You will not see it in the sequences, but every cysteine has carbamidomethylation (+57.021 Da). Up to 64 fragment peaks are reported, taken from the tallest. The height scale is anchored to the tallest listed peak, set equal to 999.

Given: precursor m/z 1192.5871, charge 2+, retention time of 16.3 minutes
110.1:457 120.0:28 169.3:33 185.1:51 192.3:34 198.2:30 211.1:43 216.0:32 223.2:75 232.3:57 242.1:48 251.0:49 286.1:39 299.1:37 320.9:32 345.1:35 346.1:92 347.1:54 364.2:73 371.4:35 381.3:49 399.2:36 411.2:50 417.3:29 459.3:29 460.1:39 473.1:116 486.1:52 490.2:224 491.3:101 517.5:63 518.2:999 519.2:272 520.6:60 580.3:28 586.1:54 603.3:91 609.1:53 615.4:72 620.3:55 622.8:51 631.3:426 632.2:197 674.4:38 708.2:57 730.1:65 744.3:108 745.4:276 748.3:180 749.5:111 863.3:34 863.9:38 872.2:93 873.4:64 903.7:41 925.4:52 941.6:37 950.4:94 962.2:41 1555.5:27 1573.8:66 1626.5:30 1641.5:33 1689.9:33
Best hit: [-17.0265]-QGVLHLLQSVNM[+15.9949]DSDQFQLGR, 99%
Mods: cyclisation to pyroglutamate on the N-terminus and oxidation on M12 | Calculated monoisotopic mass: 2383.1590 Da | Error: +0.3 ppm | Intensity explained: 62% | Backbone bonds with an ion: 11 of 20 | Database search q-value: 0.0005 | Measured neutral mass: 2383.160 Da | Order taken from the database: Q1-L4, S9-D13, L19-R21
Identified fragments:
345.1	y3
473.1	y4
620.3	y5
748.3	y6
863.3	y7
950.4	y8
381.3	b4
518.2	b5
631.3	b6
744.3	b7
872.2	b8
251.0	b3-NH3
364.2	b4-NH3
941.6	b9-H2O
490.2	a5
603.3	a6
110.1	Imm-H
120.0	Imm-F
519.2	b5 M+1
632.2	b6 M+1
749.5	y6 M+1

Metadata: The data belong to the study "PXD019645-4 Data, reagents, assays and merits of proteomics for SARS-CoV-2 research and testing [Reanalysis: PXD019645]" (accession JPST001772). Digestion enzyme: trypsin. Source instrument: Orbitrap Fusion Lumos. Fragment masses are of low resolution, good to about 0.5 m/z.